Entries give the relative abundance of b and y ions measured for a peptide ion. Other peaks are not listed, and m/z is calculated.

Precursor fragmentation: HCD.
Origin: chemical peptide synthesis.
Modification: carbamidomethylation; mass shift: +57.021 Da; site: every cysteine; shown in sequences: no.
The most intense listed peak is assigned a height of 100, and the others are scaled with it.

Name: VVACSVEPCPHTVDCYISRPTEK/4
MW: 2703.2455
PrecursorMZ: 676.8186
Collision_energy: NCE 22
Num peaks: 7
199.144 71 b2
653.973 43 y16 3+
730.010 14 y18 3+
759.021 43 y19 3+
812.364 43 y20 3+
836.044 100 y21 3+
980.456 29 y16 2+

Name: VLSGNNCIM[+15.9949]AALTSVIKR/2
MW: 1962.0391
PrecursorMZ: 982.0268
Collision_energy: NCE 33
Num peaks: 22
175.119 92 y1
213.160 32 b2
300.192 7 b3
303.214 27 y2
416.298 41 y3
515.366 12 y4
585.299 11 b6
602.398 41 y5
689.881 7 y12 2+
703.446 59 y6
745.330 12 b7
746.902 12 y13 2+
816.530 64 y7
832.435 16 y15 2+
875.951 39 y16 2+
887.567 77 y8
932.493 11 y17 2+
958.604 100 y9
1105.640 70 y10
1218.724 31 y11
1378.755 18 y12
1492.797 12 y13

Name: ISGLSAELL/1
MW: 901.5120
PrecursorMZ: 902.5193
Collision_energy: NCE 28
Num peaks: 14
132.102 3 y1
201.123 5 b2
245.186 9 y2
258.145 22 b3
371.229 14 b4
374.229 4 y3
445.266 2 y4
529.298 23 b6
532.298 7 y5
645.382 2 y6
658.341 100 b7
702.403 3 y7
771.425 36 b8
789.435 3 y8